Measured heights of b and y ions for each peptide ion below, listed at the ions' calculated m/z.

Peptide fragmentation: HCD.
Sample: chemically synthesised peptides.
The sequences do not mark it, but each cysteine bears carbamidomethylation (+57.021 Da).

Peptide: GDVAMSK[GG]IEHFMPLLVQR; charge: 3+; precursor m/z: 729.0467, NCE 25
173.06 = 3 "b2+" / 175.12 = 3 "y1+"
272.12 = 33 "b3+" / 303.18 = 2 "y2+"
343.16 = 26 "b4+" / 363.24 = 12 "y6++"
402.25 = 3 "y3+" / 474.20 = 9 "b5+"
515.33 = 4 "y4+" / 561.23 = 3 "b6+"
570.82 = 7 "y9++" / 591.78 = 2 "b10++"
628.41 = 3 "y5+" / 635.34 = 6 "y10++"
665.32 = 7 "b11++" / 691.88 = 10 "y11++"
725.47 = 60 "y6+" / 730.84 = 18 "b12++"
812.95 = 19 "y12++" / 835.91 = 2 "b14++"
856.47 = 99 "y13++" / 916.46 = 3 "b8+"
921.99 = 92 "y14++" / 957.51 = 100 "y15++"
1003.58 = 7 "y8+" / 1007.04 = 6 "y16++"
1045.50 = 2 "b9+" / 1140.63 = 3 "y9+"
1269.68 = 2 "y10+" / 1460.67 = 3 "b12+"

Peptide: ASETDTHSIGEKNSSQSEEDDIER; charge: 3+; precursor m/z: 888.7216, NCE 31
159.08 = 21 "b2+" / 175.12 = 35 "y1+"
288.12 = 6 "b3+" / 304.16 = 10 "y2+"
389.17 = 7 "b4+" / 417.25 = 47 "y3+"
504.19 = 7 "b5+" / 532.27 = 40 "y4+"
605.24 = 8 "b6+" / 628.79 = 3 "b12++"
647.30 = 26 "y5+" / 685.81 = 17 "b13++"
729.33 = 11 "b14++" / 742.30 = 21 "b7+"
768.84 = 18 "y13++" / 772.84 = 6 "b15++"
776.34 = 37 "y6+" / 829.33 = 22 "b8+"
833.36 = 4 "y14++" / 836.87 = 7 "b16++"
861.87 = 28 "y15++" / 880.39 = 5 "b17++"
905.38 = 35 "y7+" / 918.42 = 13 "y16++"
942.42 = 18 "b9+" / 944.91 = 4 "b18++"
961.93 = 35 "y17++" / 992.42 = 100 "y8+"
999.44 = 9 "b10+" / 1009.43 = 2 "b19++"
1030.46 = 25 "y18++" / 1066.95 = 3 "b20++"
1080.99 = 16 "y19++" / 1120.48 = 26 "y9+"
1124.46 = 5 "b21++" / 1128.48 = 25 "b11+"
1138.50 = 10 "y20++" / 1181.00 = 3 "b22++"
1189.02 = 12 "y21++" / 1207.51 = 34 "y10+"
1245.52 = 4 "b23++" / 1253.54 = 6 "y22++"
1256.58 = 5 "b12+" / 1294.54 = 37 "y11+"
1297.06 = 2 "y23++" / 1370.62 = 3 "b13+"
1408.58 = 25 "y12+" / 1457.65 = 1 "b14+"
1536.68 = 3 "y13+" / 1722.74 = 5 "y15+"

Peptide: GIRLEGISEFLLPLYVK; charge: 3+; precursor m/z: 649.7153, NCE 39
147.11 = 17 "y1+" / 171.11 = 4 "b2+"
246.18 = 16 "y2+" / 310.19 = 13 "y5++"
327.21 = 10 "b3+" / 409.24 = 39 "y3+"
413.74 = 3 "b8++" / 423.28 = 2 "y7++"
440.30 = 3 "b4+" / 478.26 = 2 "b9++"
522.33 = 10 "y4+" / 569.34 = 22 "b5+"
608.34 = 2 "b11++" / 619.38 = 100 "y5+"
626.36 = 39 "b6+" / 732.47 = 38 "y6+"
739.45 = 28 "b7+" / 826.48 = 16 "b8+"
845.55 = 17 "y7+" / 955.52 = 76 "b9+"
992.62 = 8 "y8+" / 1102.59 = 26 "b10+"
1121.66 = 1 "y9+" / 1215.67 = 9 "b11+"
1328.76 = 1 "b12+"

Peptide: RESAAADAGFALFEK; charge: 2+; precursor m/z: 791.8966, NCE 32
147.11 = 37 "y1+" / 276.16 = 31 "y2+"
286.15 = 2 "b2+" / 351.16 = 2 "b7++"
386.68 = 6 "b8++" / 415.19 = 23 "b9++"
423.22 = 55 "y3+" / 444.22 = 1 "b4+"
488.73 = 58 "b10++" / 515.26 = 8 "b5+"
524.25 = 44 "b11++" / 536.31 = 24 "y4+"
580.79 = 7 "b12++" / 586.29 = 7 "b6+"
607.34 = 17 "y5+" / 654.32 = 1 "b13++"
701.32 = 66 "b7+" / 772.36 = 10 "b8+"
811.43 = 6 "y7+" / 829.38 = 73 "b9+"
882.47 = 19 "y8+" / 976.45 = 30 "b10+"
1047.49 = 100 "b11+" / 1068.54 = 2 "y10+"
1160.57 = 72 "b12+" / 1307.64 = 27 "b13+"
1426.68 = 2 "y14+" / 1436.68 = 21 "b14+"

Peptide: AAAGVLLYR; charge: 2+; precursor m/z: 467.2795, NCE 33
136.07 = 4 "immonium Y" / 143.08 = 63 "b2+"
175.12 = 16 "y1+" / 214.12 = 9 "b3+"
271.14 = 15 "b4+" / 282.68 = 2 "y4++"
332.21 = 1 "y5++" / 338.18 = 16 "y2+"
370.21 = 5 "b5+" / 451.27 = 40 "y3+"
564.35 = 99 "y4+" / 663.42 = 22 "y5+"
720.44 = 89 "y6+" / 791.48 = 100 "y7+"
862.51 = 9 "y8+"

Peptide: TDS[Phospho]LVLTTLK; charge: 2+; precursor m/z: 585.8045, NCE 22
147.11 = 19 "y1+" / 217.08 = 48 "b2+"
260.20 = 9 "y2+" / 361.24 = 22 "y3+"
384.08 = 8 "b3+" / 462.29 = 50 "y4+"
497.16 = 4 "b4+" / 535.28 = 9 "y9++"
575.38 = 100 "y5+" / 596.23 = 28 "b5+"
674.44 = 65 "y6+" / 709.32 = 7 "b6+"
787.53 = 17 "y7+" / 954.53 = 49 "y8+"
1069.55 = 9 "y9+"

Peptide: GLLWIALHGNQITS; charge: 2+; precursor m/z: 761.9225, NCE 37
106.05 = 11 "y1+" / 171.11 = 66 "b2+"
207.10 = 100 "y2+" / 284.20 = 88 "b3+"
470.28 = 44 "b4+" / 583.36 = 8 "b5+"
654.40 = 20 "b6+" / 756.36 = 19 "y7+"
767.48 = 15 "b7+" / 869.45 = 8 "y8+"
904.54 = 23 "b8+" / 940.48 = 24 "y9+"
1053.57 = 13 "y10+" / 1075.60 = 26 "b10+"
1203.66 = 51 "b11+" / 1239.65 = 11 "y11+"
1316.75 = 6 "b12+"

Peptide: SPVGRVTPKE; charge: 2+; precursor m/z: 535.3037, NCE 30
148.06 = 6 "y1+" / 185.09 = 24 "b2+"
276.16 = 8 "y2+" / 284.16 = 8 "b3+"
349.20 = 8 "b7++" / 373.21 = 59 "y3+"
397.73 = 6 "b8++" / 443.26 = 7 "y8++"
461.78 = 46 "b9++" / 474.26 = 6 "y4+"
491.79 = 44 "y9++" / 497.28 = 4 "b5+"
697.40 = 100 "b7+" / 786.45 = 26 "y7+"
885.52 = 23 "y8+" / 982.57 = 3 "y9+"